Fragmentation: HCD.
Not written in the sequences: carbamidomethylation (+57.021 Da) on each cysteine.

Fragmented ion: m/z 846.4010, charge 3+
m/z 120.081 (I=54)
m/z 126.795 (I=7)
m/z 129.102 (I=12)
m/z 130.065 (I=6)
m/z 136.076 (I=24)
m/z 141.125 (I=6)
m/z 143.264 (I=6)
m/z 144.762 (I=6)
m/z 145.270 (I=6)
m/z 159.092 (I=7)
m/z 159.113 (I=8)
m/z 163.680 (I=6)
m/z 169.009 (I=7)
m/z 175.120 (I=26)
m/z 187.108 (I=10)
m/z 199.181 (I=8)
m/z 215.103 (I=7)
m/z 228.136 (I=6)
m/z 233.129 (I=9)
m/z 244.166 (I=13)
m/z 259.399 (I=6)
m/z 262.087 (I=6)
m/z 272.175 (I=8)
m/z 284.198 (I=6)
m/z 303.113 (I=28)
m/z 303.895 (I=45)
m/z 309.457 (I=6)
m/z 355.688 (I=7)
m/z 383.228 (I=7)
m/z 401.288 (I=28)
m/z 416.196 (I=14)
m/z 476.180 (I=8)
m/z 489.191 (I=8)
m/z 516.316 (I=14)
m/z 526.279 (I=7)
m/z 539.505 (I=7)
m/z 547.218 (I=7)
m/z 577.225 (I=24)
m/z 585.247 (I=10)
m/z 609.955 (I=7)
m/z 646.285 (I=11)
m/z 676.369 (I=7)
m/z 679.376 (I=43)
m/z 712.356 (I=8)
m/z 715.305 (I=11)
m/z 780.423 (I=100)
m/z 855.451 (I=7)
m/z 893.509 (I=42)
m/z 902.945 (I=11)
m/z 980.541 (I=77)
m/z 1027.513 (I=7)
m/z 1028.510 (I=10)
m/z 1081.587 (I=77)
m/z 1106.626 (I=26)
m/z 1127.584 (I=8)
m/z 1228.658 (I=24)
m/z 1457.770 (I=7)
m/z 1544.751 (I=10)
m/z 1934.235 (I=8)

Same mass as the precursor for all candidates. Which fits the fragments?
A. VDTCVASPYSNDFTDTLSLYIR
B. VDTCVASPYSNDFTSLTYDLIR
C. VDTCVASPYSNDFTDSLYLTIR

The answer is B, VDTCVASPYSNDFTSLTYDLIR. b and y ions that find a matching peak: 9 for A, 14 for B and 9 for C.

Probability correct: 0.99
Peak labels: 780.423 -> y6; 1081.587 -> y9; 980.541 -> y8; 120.081 -> immonium F; 679.376 -> y5; 893.509 -> y7; 401.288 -> y3; 175.120 -> y1; 1228.658 -> y10; 136.076 -> immonium Y; 577.225 -> PYSND internal; 516.316 -> y4; 646.285 -> b6; 715.305 -> b7-H2O; 902.945 -> y15(2+); 1544.751 -> y13; 187.108 -> a2; 476.180 -> b4; 215.103 -> b2; 262.087 -> TC internal